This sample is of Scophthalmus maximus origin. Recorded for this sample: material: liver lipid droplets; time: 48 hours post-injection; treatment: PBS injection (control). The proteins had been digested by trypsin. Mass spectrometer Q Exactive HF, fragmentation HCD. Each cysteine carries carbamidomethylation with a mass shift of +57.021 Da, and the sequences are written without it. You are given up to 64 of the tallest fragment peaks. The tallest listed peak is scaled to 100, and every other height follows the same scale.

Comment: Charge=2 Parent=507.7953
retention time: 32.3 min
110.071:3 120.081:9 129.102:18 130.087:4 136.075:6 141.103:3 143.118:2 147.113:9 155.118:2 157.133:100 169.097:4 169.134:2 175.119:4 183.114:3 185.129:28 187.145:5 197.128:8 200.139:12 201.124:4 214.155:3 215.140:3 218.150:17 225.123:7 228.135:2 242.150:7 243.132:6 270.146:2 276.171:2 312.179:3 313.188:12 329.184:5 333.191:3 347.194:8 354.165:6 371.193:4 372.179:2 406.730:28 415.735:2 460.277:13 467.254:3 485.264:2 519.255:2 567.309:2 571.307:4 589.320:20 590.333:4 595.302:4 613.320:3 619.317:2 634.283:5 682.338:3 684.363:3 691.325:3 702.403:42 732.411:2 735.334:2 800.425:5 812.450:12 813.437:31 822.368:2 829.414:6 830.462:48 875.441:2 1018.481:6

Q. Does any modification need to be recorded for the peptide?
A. No reportable modification.

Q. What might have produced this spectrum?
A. AIQLELEAK [99%]

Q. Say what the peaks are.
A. y1-H2O = 129.102, y1-NH3 = 130.087, y1 = 147.113, a2 = 157.133, b2 = 185.129, y2-H2O = 200.139, y2-NH3 = 201.124, internal IQ-CO = 214.155, internal LE-CO = 215.140, y2 = 218.150, internal LE-H2O = 225.123, internal IQ = 242.150, internal LE = 243.132, b3 = 313.188, y3-H2O = 329.184, y3 = 347.194, internal ELE-H2O = 354.165, internal QLE = 371.193, internal ELE = 372.179, y7-H2O^2 = 406.730, y7^2 = 415.735, y4 = 460.277, internal LELE = 485.264, y5-H2O = 571.307, y5 = 589.320, y6 = 702.403, y7-H2O = 812.450, y7-NH3 = 813.437, y7 = 830.462

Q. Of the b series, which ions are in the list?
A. b2 and b3.

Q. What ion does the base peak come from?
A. The peak at m/z 157.133 is assigned to a2, which represents the first 2 residues (AI), charge 1+, minus CO.

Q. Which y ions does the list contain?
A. y1, y2, y3, y4, y5, y6 and y7.